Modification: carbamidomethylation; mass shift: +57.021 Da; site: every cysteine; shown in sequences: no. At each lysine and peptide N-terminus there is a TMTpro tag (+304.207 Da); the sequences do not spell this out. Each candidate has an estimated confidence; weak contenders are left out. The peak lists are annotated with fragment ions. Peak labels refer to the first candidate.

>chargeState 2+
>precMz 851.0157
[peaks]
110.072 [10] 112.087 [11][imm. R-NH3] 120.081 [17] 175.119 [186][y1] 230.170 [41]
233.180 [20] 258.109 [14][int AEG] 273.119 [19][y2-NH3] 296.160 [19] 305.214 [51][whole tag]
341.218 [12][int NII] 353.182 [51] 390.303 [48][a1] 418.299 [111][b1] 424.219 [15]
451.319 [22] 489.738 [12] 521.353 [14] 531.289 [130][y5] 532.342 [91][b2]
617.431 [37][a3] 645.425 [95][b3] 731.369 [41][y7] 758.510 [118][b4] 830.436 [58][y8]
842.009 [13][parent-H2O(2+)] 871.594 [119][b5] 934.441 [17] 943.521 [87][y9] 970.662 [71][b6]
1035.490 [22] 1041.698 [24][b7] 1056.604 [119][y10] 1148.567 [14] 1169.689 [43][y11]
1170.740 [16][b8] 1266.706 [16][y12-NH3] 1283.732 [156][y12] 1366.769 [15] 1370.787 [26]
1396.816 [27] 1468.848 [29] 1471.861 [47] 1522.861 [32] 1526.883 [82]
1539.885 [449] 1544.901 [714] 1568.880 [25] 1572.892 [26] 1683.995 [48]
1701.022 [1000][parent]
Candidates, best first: {"LNIIIVAEGAIDR": 0.99}
Modifications: only the fixed ones
Formula: C70[13C]7H134N18[15N]2O22
Calculated monoisotopic mass: 1700.0157 Da
Cleavages seen: 9 of 12
Species: Python bivittatus
Order not fixed by the main ion series: G9-D12

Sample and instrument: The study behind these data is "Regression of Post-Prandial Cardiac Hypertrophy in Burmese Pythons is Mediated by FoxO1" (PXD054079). Species: Python bivittatus. Conditions of this sample: material: heart ventricle tissue; mixed: pooled feeding timepoints (TMT multiplex). The proteins underwent trypsin digestion. Source instrument: Q Exactive HF-X. Fragment m/z values are singly charged equivalents where a charge could be assigned, and as recorded otherwise.